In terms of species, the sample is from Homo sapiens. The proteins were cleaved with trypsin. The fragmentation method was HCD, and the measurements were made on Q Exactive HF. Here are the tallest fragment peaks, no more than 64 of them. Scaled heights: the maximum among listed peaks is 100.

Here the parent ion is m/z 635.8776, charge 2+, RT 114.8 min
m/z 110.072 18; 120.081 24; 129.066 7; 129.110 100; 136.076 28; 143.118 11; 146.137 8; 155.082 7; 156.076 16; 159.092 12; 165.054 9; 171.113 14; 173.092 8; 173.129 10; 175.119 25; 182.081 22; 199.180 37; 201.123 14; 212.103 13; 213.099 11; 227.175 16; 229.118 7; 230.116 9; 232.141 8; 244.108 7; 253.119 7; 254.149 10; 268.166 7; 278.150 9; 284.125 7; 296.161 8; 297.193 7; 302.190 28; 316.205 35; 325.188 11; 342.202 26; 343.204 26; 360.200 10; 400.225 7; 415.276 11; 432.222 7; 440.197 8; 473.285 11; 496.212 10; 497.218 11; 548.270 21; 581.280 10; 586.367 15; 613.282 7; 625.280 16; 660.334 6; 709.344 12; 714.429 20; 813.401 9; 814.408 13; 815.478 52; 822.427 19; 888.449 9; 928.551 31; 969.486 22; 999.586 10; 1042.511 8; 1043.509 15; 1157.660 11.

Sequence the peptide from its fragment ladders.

Precursor m/z = 635.8776, charge = 2+, neutral mass = 1269.741 Da.

Reading the y ions from the C-terminus, with water plus a proton (19.018) as the start:
y1 175.119: +156.101 = R
y3 360.200: +185.081 = maybe A + N, or G + Q; order not shown
y4 473.285: +113.085 = L/I
y5 586.367: +113.082 = L/I
y6 714.429: +128.062 = Q
y7 815.478: +101.049 = T
y8 928.551: +113.073 = L/I
y9 999.586: +71.035 = A
y11 1157.660: +158.074 = maybe A + S, or G + T; order not shown
Delta (MH+ - last y): 113.09 = L/I

b ladder as read from the N-terminus, with a proton (1.007) as the base:
b2 171.113: +170.106 = maybe A + V, or G + L/I; order not shown
b4 343.204: +172.091 = maybe A + T; order not shown

Across the two ladders, b 171.113 to the complement of y 1157.660: 57.02 = G
Across the two ladders, b 171.113 to the complement of y 999.586: 101.06 = T

So far the sequence reads LGTALTQLL[185.081 Da]R, with masses in place of the unread parts. L stands for leucine or isoleucine, which have the same mass.

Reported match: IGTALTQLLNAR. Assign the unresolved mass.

Gap 185.081 -> NA (185.080)
Calculated mass 1269.740 Da; observed 1269.741 Da.

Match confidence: 0.99
Explained peaks: y7 (815.48); y8 (928.55); b4 (343.20); y1 (175.12); y6 (714.43); y5 (586.37); b2 (171.11); b4-18 (325.19); a2 (143.12); y4 (473.29); y11 (1157.66); y3 (360.20); b3-18 (254.15); y9 (999.59)